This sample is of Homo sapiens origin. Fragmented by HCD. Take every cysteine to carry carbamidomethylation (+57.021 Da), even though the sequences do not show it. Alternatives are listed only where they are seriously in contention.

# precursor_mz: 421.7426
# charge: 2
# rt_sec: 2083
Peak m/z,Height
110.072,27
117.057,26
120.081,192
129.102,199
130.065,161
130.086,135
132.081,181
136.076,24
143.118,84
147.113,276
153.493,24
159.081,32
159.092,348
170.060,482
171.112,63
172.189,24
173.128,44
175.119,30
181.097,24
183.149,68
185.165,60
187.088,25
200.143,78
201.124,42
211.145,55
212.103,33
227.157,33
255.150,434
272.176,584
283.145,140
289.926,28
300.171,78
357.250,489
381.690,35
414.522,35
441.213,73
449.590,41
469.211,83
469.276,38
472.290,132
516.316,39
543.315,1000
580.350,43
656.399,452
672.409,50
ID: WLGEPIK, probability 60%
Assigned peaks: 129.102: y1-H2O, 130.086: y1-NH3, 143.118: int(LG-CO), 147.113: y1, 159.092: imm. W, 171.112: int(LG), 183.149: int(PI-CO), 211.145: int(PI), 272.176: a2, 300.171: b2, 357.250: y3, 543.315: y5, 656.399: y6